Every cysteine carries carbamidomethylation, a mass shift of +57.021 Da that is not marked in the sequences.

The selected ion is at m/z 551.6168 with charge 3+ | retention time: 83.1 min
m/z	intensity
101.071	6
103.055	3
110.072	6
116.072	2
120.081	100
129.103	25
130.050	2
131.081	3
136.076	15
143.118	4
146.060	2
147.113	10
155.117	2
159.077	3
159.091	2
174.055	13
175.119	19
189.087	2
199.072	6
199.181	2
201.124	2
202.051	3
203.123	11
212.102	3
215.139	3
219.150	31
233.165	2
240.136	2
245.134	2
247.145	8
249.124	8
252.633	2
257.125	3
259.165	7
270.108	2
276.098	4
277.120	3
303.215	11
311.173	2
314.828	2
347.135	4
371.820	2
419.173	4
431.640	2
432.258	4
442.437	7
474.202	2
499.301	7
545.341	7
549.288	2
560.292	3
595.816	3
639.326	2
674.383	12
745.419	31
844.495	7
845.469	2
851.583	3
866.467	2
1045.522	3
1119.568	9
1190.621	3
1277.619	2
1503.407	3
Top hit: VFESAGW[Dioxidation]VAELEKR
Certainty: 90%
Modified residues: dioxidation on W7 | Calculated monoisotopic mass: 1651.8206 Da | Precursor mass error: +4.8 ppm | Intensity explained: 60% | Bonds covered: 11 of 13 | Protein: CobW C-terminal domain-containing protein (HMPREF9195_02029, A0AA87TE72) | Protein positions: 220-233 | Measured neutral mass: 1651.829 Da | Residues whose order the peaks leave open: V1-F2, G6-W7
Fragment annotation:
101.071	6	none
103.055	3	none
110.072	6	none
116.072	2	none
120.081	100	immonium F
129.103	25	none
130.050	2	none
131.081	3	internal SA-CO
136.076	15	none
143.118	4	none
146.060	2	none
147.113	10	none
155.117	2	none
159.077	3	internal SA
159.091	2	immonium W
174.055	13	none
175.119	19	y1
189.087	2	none
199.072	6	none
199.181	2	none
201.124	2	none
202.051	3	none
203.123	11	none
212.102	3	none
215.139	3	none
219.150	31	a2
233.165	2	none
240.136	2	none
245.134	2	none
247.145	8	b2
249.124	8	internal FE-CO
252.633	2	none
257.125	3	none
259.165	7	none
270.108	2	none
276.098	4	internal GW[Dioxidation]
277.120	3	internal FE
303.215	11	y2
311.173	2	none
314.828	2	none
347.135	4	internal AGW[Dioxidation]
371.820	2	none
419.173	4	none
431.640	2	none
432.258	4	y3
442.437	7	none
474.202	2	none
499.301	7	none
545.341	7	y4
549.288	2	none
560.292	3	y9++
595.816	3	y10++
639.326	2	y11++
674.383	12	y5
745.419	31	y6
844.495	7	y7
845.469	2	none
851.583	3	none
866.467	2	none
1045.522	3	y8-NH3
1119.568	9	y9
1190.621	3	y10
1277.619	2	none
1503.407	3	none

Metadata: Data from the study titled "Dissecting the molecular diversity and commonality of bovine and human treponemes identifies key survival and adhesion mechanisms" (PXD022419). Experimental condition: organism: Treponema sp. T19; material: cell pellet. Proteolysis: trypsin. The measurements were made on Q Exactive.